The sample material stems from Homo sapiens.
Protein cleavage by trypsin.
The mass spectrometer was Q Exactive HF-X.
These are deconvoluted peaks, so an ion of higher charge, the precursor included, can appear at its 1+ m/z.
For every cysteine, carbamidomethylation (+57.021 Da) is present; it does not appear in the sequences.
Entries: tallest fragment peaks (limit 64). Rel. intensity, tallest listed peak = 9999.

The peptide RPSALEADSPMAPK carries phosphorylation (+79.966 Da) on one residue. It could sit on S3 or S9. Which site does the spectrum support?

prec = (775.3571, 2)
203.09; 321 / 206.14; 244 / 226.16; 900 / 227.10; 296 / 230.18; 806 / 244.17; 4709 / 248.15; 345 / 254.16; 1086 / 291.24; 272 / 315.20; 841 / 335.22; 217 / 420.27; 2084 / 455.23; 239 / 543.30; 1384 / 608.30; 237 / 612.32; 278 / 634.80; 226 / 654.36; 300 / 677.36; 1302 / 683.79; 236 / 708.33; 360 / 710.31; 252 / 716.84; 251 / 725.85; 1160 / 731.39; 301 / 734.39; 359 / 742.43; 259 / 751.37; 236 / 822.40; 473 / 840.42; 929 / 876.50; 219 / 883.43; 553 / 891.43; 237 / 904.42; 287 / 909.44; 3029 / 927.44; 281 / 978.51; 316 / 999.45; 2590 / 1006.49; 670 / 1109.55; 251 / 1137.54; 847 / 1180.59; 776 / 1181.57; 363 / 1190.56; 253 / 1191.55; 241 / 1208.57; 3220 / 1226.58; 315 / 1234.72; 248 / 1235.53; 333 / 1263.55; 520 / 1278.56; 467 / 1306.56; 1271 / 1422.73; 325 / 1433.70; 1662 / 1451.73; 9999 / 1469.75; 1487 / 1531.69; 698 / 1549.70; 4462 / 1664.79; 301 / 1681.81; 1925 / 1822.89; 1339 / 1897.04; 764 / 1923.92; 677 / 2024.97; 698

S9, not S3, is consistent with b6 at 654.36 and b8 at 840.42. S9 is the site: RPSALEADS[Phospho]PMAPK.

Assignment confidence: confident, 99%
Fragment assignments: 226.16 y2-H2O, 244.17 y2, 254.16 b2, 315.20 y3, 455.23 b9-H3PO4 2+, 543.30 y5, 612.32 y6-H3PO4, 654.36 b6, 840.42 b8, 909.44 b9-H3PO4, 1006.49 b10-H3PO4, 1137.54 b11-H3PO4, 1208.57 b12-H3PO4, 1235.53 b11, 1278.56 a12, 1306.56 b12, 1549.70 parent